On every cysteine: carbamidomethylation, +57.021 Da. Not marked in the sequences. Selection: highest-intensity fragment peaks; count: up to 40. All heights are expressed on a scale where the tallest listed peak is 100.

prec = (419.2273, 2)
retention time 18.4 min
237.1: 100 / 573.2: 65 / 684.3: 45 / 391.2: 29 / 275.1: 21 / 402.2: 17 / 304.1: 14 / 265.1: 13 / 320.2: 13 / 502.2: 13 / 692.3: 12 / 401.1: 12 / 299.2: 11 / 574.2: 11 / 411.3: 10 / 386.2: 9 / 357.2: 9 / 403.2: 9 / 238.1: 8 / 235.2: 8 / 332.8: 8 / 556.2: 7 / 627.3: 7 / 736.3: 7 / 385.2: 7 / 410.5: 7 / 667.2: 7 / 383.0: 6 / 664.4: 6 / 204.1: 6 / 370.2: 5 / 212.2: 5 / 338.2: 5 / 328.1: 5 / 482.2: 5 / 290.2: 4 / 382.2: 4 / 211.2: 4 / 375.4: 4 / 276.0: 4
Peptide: TYAVQAGK (99%)
Modifications: none | Elemental formula: C37H60N10O12 | Calculated monoisotopic mass: 836.4392 Da | Precursor mass error: +1.0 ppm | Explained intensity: 50% | Protein: Stage II sporulation protein B (spoIIB, P37575) | Location: 180-187 | Organism: Bacillus subtilis | Observed mass: 836.440 Da
Peak labels: {"y2": 204.1, "a2": 237.1, "b2": 265.1, "y3": 275.1, "y4-H2O": 385.2, "y4-NH3": 386.2, "y4": 403.2, "y5": 502.2, "y6-NH3": 556.2, "y6": 573.2, "y6 isotope": 574.2, "y7": 736.3}

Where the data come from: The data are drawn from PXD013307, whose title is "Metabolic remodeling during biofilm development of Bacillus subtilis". Material from Bacillus subtilis subsp. subtilis NCIB 3610 = ATCC 6051 = DSM 10 was analysed. Proteins were digested with trypsin. These are HCD spectra. Fragment m/z values are accurate only to about 0.5.